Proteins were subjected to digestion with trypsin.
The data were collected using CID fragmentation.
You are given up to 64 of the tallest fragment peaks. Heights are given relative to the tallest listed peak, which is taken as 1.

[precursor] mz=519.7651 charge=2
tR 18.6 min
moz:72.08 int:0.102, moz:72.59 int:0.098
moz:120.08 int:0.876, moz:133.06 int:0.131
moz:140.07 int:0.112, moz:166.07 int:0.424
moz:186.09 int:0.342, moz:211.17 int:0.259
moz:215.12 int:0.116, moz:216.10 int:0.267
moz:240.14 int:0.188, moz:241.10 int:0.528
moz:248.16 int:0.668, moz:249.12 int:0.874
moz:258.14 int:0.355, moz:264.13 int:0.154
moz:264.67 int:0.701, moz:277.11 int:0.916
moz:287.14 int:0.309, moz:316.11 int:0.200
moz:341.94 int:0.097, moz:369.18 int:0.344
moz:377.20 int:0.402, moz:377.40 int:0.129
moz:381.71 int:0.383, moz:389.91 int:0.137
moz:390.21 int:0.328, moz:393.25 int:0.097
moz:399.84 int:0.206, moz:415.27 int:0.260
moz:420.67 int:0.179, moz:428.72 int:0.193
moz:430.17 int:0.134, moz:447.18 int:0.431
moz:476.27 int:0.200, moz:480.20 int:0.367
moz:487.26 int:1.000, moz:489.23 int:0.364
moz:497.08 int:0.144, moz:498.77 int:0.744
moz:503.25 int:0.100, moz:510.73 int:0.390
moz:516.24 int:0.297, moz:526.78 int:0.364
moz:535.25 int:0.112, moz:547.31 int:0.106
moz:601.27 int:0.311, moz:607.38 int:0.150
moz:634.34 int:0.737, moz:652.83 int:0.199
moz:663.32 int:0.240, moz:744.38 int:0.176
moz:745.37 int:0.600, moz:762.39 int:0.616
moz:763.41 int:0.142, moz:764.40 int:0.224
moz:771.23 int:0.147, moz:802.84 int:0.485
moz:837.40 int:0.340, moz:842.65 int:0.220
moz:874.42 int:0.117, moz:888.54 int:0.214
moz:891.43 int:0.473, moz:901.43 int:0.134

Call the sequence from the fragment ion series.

Precursor (2+) at m/z 519.7651: neutral mass 1037.516 Da.

y series from the C-terminal end, starting value H2O + H+ (19.018):
y2 248.16: +229.14 = possibly K + T
y3 377.20: +129.04 = E
y4 476.27: +99.07 = V
y5 547.31: +71.04 = A
y6 634.34: +87.03 = S
y7 762.39: +128.05 = Q
y8 891.43: +129.04 = E
Gap from the last y ion to MH+: 147.09 = F

These steps get as far as FEQSAVE{229.14}, leaving the gaps open.

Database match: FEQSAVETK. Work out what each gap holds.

229.14 Da is TK, whose residues add up to 229.143.
The peptide's calculated mass is 1037.503 Da.

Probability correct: 0.90
Interpreted peaks: 72.08 [imm(V)], 120.08 [imm(F)], 248.16 [y2], 249.12 [a2], 258.14 [int SAV], 277.11 [b2], 377.20 [y3], 381.71 [y7 2+], 476.27 [y4], 547.31 [y5], 634.34 [y6], 744.38 [y7-H2O], 745.37 [y7-NH3], 762.39 [y7], 874.42 [y8-NH3], 891.43 [y8]